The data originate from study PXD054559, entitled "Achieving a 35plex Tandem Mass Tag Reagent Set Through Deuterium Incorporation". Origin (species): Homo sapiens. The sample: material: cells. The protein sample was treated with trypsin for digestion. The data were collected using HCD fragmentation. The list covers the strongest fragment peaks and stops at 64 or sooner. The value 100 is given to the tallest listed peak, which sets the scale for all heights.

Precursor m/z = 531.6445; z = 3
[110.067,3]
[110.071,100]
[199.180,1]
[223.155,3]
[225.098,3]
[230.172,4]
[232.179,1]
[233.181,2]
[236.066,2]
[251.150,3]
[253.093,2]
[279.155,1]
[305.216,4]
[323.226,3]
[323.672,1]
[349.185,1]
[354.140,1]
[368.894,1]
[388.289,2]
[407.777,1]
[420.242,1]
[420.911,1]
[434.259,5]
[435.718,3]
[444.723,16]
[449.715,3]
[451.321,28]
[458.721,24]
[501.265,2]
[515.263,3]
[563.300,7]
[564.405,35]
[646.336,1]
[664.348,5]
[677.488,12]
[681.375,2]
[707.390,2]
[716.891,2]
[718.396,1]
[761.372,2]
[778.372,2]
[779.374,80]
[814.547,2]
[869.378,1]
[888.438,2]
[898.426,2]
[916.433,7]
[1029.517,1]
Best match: (tmtpro)-EETDHLIK(tmtpro)
Confidence: near certain
Modifications: a TMTpro tag on the N-terminus and a TMTpro tag on K8 | Elemental formula: C58[13C]14H119N13[15N]4O22 | Theoretical neutral mass: 1591.9067 Da | Explained intensity: 85% | Bond coverage: 7 of 7 | Neutral mass: 1591.912 Da
What each peak is:
110.071 → imm. H
223.155 → internal HL-CO
225.098 → internal DH-CO
251.150 → internal HL
253.093 → internal DH
305.216 → whole tag
354.140 → internal TDH
407.777 → y4^2
434.259 → b1
449.715 → b5-H2O^2
451.321 → y1
458.721 → b5^2
515.263 → b6^2
563.300 → b2
564.405 → y2
646.336 → b3-H2O
664.348 → b3
677.488 → y3
779.374 → b4
814.547 → y4
888.438 → a5
898.426 → b5-H2O
916.433 → b5
1029.517 → b6